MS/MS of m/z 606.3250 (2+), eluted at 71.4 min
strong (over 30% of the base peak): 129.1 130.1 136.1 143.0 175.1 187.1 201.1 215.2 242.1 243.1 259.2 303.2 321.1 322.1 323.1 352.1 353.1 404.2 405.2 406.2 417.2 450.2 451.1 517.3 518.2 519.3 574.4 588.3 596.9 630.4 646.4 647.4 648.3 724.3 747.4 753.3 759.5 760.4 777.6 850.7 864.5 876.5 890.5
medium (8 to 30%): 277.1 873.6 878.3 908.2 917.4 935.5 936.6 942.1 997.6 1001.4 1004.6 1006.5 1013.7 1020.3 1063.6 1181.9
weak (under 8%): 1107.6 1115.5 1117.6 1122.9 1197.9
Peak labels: 405.2 [b3] | 404.2 [y6(2+)] | 646.4 [b5] | 322.1 [y2] | 175.1 [y1] | 136.1 [imm. Y] | 242.1 [b2] | 890.5 [b7]
Proposed sequence: KIYLQDEFR
Probability: 99%
Mods: none | Molecular formula: C56H86N14O16 | Share of listed intensity explained: 16% | Backbone bonds with an ion: 5 of 8 | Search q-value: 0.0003 | Organism: Homo sapiens | Stretches of unproven order: K1-I2, L4-Q5, D6-E7

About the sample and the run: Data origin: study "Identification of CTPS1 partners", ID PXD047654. Sample from Homo sapiens. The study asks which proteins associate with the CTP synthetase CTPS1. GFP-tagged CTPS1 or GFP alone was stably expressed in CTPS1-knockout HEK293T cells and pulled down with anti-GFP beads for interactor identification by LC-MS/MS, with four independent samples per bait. Conditions of this sample: strain: HEK293T; material: cells; extract: GFP-Trap immunoprecipitate, on-bead tryptic digest. Protease for the digest: trypsin. The instrument was Orbitrap Fusion, and the fragmentation method was HCD. Fragment masses are of low resolution, good to about 0.5 m/z.